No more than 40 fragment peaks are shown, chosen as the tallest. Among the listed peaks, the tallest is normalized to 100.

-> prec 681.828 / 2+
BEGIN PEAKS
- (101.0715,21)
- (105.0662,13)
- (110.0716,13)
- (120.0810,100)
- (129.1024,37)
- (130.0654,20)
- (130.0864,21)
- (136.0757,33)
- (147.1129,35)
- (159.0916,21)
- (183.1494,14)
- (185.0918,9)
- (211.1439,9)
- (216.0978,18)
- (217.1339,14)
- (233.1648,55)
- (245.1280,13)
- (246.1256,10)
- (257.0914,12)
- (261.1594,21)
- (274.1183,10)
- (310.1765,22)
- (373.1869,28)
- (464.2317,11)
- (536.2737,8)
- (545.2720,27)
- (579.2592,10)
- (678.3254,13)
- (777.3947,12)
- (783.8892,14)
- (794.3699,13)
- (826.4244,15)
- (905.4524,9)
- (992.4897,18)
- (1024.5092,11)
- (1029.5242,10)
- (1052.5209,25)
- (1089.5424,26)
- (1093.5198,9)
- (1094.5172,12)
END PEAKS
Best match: WSPSQVVDWMK
Estimated confidence: secure
Alternative assignments: nothing close
Modifications: none | Explained intensity: 35% | Bonds covered: 8 of 10 | Source protein: Connector enhancer of kinase suppressor of ras 2 (Cnksr2, Q80YA9) | Taxon: Mus musculus | Measured neutral mass: 1361.641 Da | Stretches of unproven order: W1-S2, W9-M10
Fragment assignments: 129.1024 -> y(1)-18 | 147.1129 -> y(1) | 545.2720 -> y(9)(2+) | 1089.5424 -> y(9) | 101.0715 -> imm(Q) | 159.0916 -> imm(W) | 130.0864 -> y(1)-17 | 992.4897 -> y(8) | 678.3254 -> y(5) | 777.3947 -> y(6) | 464.2317 -> y(3) | 579.2592 -> y(4) | 274.1183 -> b(2) | 246.1256 -> a(2) | 905.4524 -> y(7)

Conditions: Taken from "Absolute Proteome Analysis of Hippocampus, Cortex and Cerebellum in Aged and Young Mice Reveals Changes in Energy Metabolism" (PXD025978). Species of origin: Mus musculus. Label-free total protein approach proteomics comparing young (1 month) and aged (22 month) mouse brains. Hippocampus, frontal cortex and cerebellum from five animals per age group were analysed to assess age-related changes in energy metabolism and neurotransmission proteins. Sample details: strain: C57BL/10J; extract: SDS lysate, MED FASP LysC and trypsin digest. Protein cleavage by trypsin. Acquisition: HCD on Q Exactive HF.